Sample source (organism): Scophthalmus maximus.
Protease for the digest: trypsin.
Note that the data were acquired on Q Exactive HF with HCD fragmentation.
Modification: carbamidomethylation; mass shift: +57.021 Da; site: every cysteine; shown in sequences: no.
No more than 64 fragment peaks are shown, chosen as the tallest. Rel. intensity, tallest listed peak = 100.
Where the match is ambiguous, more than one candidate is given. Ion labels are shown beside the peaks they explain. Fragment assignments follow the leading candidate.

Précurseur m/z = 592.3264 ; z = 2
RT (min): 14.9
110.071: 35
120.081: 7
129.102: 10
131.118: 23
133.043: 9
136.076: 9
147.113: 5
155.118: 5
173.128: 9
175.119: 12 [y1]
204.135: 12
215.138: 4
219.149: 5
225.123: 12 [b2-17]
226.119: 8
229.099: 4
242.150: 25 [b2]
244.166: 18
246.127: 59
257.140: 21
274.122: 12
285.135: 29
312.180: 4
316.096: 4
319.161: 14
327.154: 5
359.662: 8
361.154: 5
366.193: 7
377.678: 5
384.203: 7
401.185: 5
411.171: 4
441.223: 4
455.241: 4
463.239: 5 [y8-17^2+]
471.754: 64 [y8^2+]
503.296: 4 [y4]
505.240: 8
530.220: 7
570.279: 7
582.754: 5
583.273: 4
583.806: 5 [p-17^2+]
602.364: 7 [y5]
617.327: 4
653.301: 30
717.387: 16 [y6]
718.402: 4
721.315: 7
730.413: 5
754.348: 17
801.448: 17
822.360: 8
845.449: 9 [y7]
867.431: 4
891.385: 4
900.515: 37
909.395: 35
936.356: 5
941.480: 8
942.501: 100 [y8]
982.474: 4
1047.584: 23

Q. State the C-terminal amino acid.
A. Arginine, i.e. R.

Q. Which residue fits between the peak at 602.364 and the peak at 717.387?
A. Peak-to-peak difference 115.023; matches aspartate (D), residue mass 115.027.

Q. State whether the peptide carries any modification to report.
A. Negative.

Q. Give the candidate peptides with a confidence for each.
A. LQPQDVQVTR, probability 0.99

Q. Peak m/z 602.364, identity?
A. What appears at m/z 602.364 is y5, namely the last 5 residues (VQVTR), charge 1+.

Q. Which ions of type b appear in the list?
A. b2.